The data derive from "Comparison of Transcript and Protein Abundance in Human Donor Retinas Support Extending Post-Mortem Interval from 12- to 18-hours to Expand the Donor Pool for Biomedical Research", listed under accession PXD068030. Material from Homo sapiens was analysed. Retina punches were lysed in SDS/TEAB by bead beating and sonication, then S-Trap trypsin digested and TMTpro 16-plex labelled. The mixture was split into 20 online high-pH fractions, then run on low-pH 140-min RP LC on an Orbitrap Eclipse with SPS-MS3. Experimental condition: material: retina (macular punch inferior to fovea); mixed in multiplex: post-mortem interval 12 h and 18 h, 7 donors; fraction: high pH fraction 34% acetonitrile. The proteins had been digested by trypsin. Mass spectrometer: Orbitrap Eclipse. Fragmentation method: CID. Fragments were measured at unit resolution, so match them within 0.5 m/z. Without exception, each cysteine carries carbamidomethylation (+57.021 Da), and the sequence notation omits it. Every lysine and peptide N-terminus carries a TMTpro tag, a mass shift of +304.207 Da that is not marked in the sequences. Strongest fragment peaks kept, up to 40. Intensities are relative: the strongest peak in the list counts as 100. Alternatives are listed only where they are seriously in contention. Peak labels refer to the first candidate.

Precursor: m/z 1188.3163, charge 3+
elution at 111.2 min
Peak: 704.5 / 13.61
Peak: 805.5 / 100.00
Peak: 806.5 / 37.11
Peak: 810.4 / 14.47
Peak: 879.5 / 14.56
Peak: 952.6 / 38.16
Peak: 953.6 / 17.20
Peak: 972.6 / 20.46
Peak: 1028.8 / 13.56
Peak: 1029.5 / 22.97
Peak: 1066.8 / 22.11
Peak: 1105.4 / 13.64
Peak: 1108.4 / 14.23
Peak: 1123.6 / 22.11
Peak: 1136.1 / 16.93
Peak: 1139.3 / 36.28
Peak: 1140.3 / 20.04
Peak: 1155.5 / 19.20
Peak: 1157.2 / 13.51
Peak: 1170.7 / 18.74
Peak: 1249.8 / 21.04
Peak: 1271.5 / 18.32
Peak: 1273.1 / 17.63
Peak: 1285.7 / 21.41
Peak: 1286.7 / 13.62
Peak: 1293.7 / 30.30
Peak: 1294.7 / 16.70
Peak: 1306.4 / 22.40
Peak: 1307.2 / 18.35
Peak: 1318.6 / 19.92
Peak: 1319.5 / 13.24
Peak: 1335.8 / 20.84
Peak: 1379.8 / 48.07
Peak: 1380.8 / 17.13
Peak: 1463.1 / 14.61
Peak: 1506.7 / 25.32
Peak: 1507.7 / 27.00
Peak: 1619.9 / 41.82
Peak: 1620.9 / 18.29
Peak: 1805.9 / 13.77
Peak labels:
b11^2 704.5
y5 805.5
y5 13C 806.5
b4 810.4
y14^2 879.5
y6 952.6
y6 13C 953.6
y16^2 972.6
y17^2 1029.5
b19-H2O^2 1066.8
b7 1123.6
b20^2 1139.3
b22^2 1249.8
y9 1285.7
y9 13C 1286.7
b9 1293.7
b9 13C 1294.7
b23^2 1306.4
b24^2 1379.8
b12 1506.7
b12 13C 1507.7
b13 1619.9
b13 13C 1620.9
b15 1805.9
Ranking:
1. YLQTALEGLGGVIDAGGETQGYLFPSGLK	90%
Modified residues: only the fixed ones; Monoisotopic mass: 3561.9216 Da; Mass error: +1.5 ppm; Intensity explained: 71%; Bond coverage: 11 of 28; Organism: Homo sapiens; Stretches of unproven order: Y1-T4, A5-E7, G8-L9, D14-A15, G16-Q20, G21-Y22, P25-K29